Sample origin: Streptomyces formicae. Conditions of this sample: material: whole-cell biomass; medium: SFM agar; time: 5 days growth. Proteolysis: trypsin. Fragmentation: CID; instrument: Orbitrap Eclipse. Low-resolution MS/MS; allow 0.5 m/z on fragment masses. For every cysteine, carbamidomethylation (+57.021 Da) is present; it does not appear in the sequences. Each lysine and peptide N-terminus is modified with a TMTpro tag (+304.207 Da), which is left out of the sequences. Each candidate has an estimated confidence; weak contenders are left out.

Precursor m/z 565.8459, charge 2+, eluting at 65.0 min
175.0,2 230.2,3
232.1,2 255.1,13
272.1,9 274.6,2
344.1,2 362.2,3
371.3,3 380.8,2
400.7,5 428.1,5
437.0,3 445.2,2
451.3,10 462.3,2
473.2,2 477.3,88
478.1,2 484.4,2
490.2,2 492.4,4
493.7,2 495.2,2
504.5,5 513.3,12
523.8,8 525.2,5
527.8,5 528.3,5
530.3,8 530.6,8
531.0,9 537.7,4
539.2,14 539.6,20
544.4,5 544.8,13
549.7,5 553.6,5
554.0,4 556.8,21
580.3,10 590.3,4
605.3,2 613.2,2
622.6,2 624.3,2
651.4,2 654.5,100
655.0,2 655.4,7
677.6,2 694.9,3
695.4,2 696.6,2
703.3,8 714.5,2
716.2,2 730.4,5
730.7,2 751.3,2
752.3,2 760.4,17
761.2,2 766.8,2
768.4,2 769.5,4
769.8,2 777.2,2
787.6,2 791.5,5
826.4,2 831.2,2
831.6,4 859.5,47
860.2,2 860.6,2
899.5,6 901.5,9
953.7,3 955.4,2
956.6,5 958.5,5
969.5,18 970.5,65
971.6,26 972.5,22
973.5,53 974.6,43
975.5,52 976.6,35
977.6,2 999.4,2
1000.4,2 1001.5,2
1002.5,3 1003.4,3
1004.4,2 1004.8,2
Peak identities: 272.1 (y2 +PR), 371.3 (y3 +V), 654.5 (y6 +LLG), 769.5 (y7 +D), 362.2 (b1 +G), 477.3 (b2 +D), 590.3 (b3 +L), 703.3 (b4 +L), 760.4 (b5 +G), 859.5 (b6 +V), 956.6 (b7 +P), 255.1 (y2-17), 556.8 (p-18^2), 478.1 (b2+i)
Assignment: GDLLGVPR (0.98)
PTMs: only the fixed ones
Chemical formula: C44[13C]7H88N12[15N]2O14
Mass error: -0.7 ppm
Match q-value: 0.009
Protein: Acireductone dioxygenase (mtnD, A0A291Q4U7)
Protein positions: 136-143
Protein's organism: Streptomyces formicae